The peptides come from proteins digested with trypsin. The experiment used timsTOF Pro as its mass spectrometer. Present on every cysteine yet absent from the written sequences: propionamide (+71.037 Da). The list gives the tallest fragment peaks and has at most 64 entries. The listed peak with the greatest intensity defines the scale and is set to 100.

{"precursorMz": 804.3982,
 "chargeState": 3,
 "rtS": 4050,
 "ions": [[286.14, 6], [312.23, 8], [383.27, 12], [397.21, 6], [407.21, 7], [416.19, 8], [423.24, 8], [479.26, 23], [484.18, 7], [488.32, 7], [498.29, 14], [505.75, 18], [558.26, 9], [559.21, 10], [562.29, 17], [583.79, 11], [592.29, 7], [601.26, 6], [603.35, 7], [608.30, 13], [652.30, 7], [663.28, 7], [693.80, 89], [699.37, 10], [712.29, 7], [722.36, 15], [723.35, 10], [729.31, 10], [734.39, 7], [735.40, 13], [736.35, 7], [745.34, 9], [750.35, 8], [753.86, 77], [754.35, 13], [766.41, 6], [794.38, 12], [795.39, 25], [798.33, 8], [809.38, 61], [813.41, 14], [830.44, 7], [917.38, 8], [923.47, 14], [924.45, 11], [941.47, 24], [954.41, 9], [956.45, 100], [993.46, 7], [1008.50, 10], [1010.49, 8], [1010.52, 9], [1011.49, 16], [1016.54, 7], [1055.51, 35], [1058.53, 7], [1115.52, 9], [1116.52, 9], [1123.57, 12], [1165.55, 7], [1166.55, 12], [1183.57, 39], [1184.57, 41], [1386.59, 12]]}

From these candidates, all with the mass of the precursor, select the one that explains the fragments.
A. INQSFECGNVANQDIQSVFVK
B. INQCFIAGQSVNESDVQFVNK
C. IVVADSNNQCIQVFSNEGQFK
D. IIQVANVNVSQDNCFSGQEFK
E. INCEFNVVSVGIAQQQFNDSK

The answer is C, IVVADSNNQCIQVFSNEGQFK.

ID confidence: near certain
Peak identities: 286.14 is internal VAD; 312.23 is b(3); 383.27 is b(4); 416.19 is internal QCI; 479.26 is y(4); 498.29 is b(5); 592.29 is y(10)++; 608.30 is y(5); 699.37 is b(7); 722.36 is y(6); 795.39 is b(8)-H2O; 809.38 is y(7); 813.41 is b(8); 923.47 is b(9)-H2O; 924.45 is b(9)-NH3; 941.47 is b(9); 956.45 is y(8); 1055.51 is y(9); 1115.52 is b(10); 1116.52 is b(10) M+1; 1165.55 is y(10)-H2O; 1166.55 is y(10)-NH3; 1183.57 is y(10); 1184.57 is y(10) M+1